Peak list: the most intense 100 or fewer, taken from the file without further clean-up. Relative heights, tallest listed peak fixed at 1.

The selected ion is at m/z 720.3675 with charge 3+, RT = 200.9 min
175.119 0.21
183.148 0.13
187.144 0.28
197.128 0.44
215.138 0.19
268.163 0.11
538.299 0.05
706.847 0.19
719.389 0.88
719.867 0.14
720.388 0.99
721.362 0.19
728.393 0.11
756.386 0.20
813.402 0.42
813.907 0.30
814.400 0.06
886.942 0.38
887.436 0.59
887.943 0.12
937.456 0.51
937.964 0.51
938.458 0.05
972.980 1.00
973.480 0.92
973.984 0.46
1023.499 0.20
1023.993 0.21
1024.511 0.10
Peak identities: y1 175.119, y4 538.299, y11^2 706.847, y12^2 756.386, y13^2 813.402, y14^2 886.942, y15^2 937.456, y16^2 972.980, y17^2 1023.499, b2 215.138, b2-18 197.128, b3-18 268.163, a2 187.144, y13^2 13C 813.907, y14^2 13C 887.436, y14^2 13C2 887.943, y15^2 13C 937.964, y15^2 13C2 938.458, y16^2 13C 973.480, y16^2 13C2 973.984, y17^2 13C 1023.993
Candidate: LTATFNVNNLFDRDYLSR, secure
Modified residues: none
Formula: C96H147N27O30
Monoisotopic mass: 2158.0807 Da
Precursor mass error: -0.0 ppm
Share of listed intensity explained: 74%
Bonds covered: 9 of 17
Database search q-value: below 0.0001
Source protein: Outer membrane ferric siderophore receptor (PP_0535, Q88QF9)
Position in protein: 684-701
Species: Pseudomonas putida
Precursor neutral mass: 2158.081 Da
Residues the ladder does not order: N8-D14, Y15-S17

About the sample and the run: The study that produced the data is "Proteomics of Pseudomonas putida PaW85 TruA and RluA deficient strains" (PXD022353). Sample origin: Pseudomonas putida KT2440. Conditions of this sample: strain: PaW85 (KT2440 isogenic); material: whole cells; genotype: rluA deletion; medium: M9 glucose + casamino acids; time: mid-log phase. The peptides come from proteins digested with trypsin. Mass spectrometer used: LTQ Orbitrap XL.